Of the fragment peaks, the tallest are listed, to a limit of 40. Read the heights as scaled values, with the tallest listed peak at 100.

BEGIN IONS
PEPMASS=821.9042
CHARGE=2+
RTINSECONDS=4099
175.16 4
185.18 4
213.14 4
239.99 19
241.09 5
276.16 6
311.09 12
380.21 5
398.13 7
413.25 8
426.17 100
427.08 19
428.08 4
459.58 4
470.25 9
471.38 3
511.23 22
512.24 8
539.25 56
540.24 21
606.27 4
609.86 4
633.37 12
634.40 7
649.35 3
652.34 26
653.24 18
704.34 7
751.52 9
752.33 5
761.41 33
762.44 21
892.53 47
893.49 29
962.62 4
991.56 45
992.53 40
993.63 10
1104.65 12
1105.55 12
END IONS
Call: [-17.0265]-QQADLIVMGAYGHTR (high, 99%)
Mods: cyclisation to pyroglutamate on the N-terminus | Theoretical neutral mass: 1641.7933 Da | Mass error: +0.3 ppm | Backbone bonds with an ion: 13 of 14 | Observed mass: 1641.794 Da
Ions assigned:
- y1, 175.16
- b2, 239.99
- y2, 276.16
- b3, 311.09
- a4, 398.13
- y3, 413.25
- b4, 426.17
- b4 isotope, 427.08
- y4, 470.25
- y4 isotope, 471.38
- a5, 511.23
- b5, 539.25
- b5 isotope, 540.24
- y5, 633.37
- b6, 652.34
- y6, 704.34
- b7, 751.52
- b7 isotope, 752.33
- y7, 761.41
- y7 isotope, 762.44
- y8, 892.53
- y8 isotope, 893.49
- y9, 991.56
- y10, 1104.65

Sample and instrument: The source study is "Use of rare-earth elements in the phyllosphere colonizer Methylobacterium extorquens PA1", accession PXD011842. The sample originates from Methylorubrum extorquens PA1. Sample conditions: strain: PA1; material: bacterial cells. Enzymatic digestion was performed using trypsin. Fragmentation by HCD; spectra measured on Orbitrap Fusion. MS2 resolution: low (0.5 m/z tolerance).